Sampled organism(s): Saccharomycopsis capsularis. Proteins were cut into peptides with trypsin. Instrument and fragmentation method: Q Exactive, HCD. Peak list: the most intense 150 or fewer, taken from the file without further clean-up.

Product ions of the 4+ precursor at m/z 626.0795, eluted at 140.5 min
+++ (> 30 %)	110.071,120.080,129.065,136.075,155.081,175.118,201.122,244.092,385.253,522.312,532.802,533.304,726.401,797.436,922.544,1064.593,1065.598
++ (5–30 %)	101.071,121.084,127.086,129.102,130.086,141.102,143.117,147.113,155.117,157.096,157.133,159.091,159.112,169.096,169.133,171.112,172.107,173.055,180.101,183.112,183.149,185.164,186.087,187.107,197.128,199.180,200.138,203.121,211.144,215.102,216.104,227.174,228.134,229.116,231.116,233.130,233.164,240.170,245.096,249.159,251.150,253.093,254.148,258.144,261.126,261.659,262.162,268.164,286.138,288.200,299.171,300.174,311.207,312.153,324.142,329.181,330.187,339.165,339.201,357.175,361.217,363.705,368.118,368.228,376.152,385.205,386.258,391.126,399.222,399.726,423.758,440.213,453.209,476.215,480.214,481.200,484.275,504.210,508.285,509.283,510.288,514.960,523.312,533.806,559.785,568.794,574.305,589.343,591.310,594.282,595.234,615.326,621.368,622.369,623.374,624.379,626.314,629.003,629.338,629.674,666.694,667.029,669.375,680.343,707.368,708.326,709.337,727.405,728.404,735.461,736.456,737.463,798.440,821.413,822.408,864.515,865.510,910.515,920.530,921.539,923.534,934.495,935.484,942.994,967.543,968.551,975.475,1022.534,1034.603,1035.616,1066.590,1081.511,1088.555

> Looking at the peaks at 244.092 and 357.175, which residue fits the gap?
Subtraction gives 113.083, which matches the residue mass of leucine or isoleucine (L/I) (113.084).

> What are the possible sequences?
{"AGDLM(+15.99)IIDDHLNLPGLAGFHPLR": "near certain, 99%"}

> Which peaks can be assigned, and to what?
101.071 (a2), 110.071 (H immonium), 120.080 (F immonium), 121.084 (F immonium 13C), 127.086 (internal PG-CO), 129.065 (b2), 143.117 (internal GL-CO), 155.081 (internal PG), 171.112 (internal GL), 173.055 (internal GD), 175.118 (y1), 183.149 (internal LP-CO), 199.180 (internal II-CO), 200.138 (internal LN-CO), 201.122 (internal DL-CO), 211.144 (internal LP), 227.174 (internal II), 228.134 (internal LN), 229.116 (internal DL), 233.130 (internal LM(+15.99)-CO), 244.092 (b3), 245.096 (b3 13C), 251.150 (internal HL), 253.093 (internal DH), 261.126 (internal LM(+15.99)), 261.659 (y4++), 262.162 (y4++ 13C), 268.164 (internal LPG), 286.138 (internal GDL), 288.200 (y2), 299.171 (internal GLAG), 329.181 (a4), 330.187 (a4 13C), 339.165 (b4-H2O), 339.201 (internal PGLA), 357.175 (b4), 363.705 (y6++), 368.118 (internal DDH), 368.228 (y3-NH3), 376.152 (internal DLM(+15.99)), 385.253 (y3), 386.258 (y3 13C), 399.222 (y7++), 399.726 (y7++ 13C), 440.213 (b5-CH4SO), 476.215 (a5), 480.214 (internal DHLN), 481.200 (internal IDDH), 484.275 (y9++), 504.210 (b5), 522.312 (y4), 523.312 (y4 13C), 532.802 (y10++), 533.304 (y10++ 13C), 533.806 (y10++ 13C2), 589.343 (y11++), 591.310 (y16+++), 629.003 (y17+++), 629.338 (y17+++ 13C), 629.674 (y17+++ 13C2), 666.694 (y18+++), 667.029 (y18+++ 13C), 669.375 (y5), 726.401 (y6), 727.405 (y6 13C), 728.404 (y6 13C2), 797.436 (y7), 798.440 (y7 13C), 910.515 (y8), 934.495 (y17-NH3++), 942.994 (y17++), 967.543 (y9), 968.551 (y9 13C), 1064.593 (y10), 1065.598 (y10 13C)

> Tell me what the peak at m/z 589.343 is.
Peak m/z 589.343 -> y11++: the last 11 residues (LPGLAGFHPLR), charge 2+.

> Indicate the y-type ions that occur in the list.
y1, y2, y3, y4, y5, y6, y7, y8, y9, y10, y11, y16, y17 and y18.

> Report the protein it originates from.
Purine nucleoside phosphorylase (DASC09_045870, A0AAV5QRP7, Saccharomycopsis crataegensis), residues 131 to 153.